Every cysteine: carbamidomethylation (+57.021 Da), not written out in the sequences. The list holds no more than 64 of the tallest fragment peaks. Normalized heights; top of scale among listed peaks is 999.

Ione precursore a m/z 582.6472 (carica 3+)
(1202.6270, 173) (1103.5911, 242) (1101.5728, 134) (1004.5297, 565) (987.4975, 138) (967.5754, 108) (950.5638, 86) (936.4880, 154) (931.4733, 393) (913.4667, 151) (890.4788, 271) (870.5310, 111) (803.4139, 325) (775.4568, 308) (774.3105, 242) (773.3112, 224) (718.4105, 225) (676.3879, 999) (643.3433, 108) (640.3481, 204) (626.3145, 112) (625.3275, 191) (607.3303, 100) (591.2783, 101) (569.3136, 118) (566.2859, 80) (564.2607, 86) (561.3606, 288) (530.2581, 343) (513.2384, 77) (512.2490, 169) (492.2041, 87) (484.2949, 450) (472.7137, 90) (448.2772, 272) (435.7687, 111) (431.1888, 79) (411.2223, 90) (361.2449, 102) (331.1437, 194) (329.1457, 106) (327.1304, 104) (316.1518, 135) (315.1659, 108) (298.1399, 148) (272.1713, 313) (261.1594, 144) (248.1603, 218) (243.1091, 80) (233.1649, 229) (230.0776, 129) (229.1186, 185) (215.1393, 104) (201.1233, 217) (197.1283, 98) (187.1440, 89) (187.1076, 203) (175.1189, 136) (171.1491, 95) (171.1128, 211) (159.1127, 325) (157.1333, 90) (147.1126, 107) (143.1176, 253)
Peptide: SVQNTLVNDVDLSLTK (99%)
Formula: C74H128N20O28 | Mass error: -0.5 ppm | Share of listed intensity explained: 52% | Bonds covered: 13 of 15 | Specificity: one end was not made by the enzyme | Order not shown by the fragments: S1-V2, N4-T5
Peak labels:
  147.11 y1
  248.16 y2
  361.24 y3
  448.28 y4
  561.36 y5
  676.39 y6
  775.46 y7
  890.48 y8
  1004.53 y9
  1103.59 y10
  187.11 b2
  315.17 b3
  530.26 b5
  643.34 b6
  987.50 y9-NH3
  298.14 b3-NH3
  512.25 b5-H2O
  625.33 b6-H2O
  626.31 b6-NH3
  159.11 a2
  187.14 internal TL-CO
  197.13 internal TL-H2O
  201.12 internal LS
  215.14 internal TL
  229.12 internal DL
  230.08 internal ND
  243.11 internal QN
  316.15 internal DLS
  329.15 internal VND

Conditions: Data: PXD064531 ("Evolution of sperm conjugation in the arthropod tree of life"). For digestion, trypsin was used. Data were collected on Orbitrap Fusion Lumos.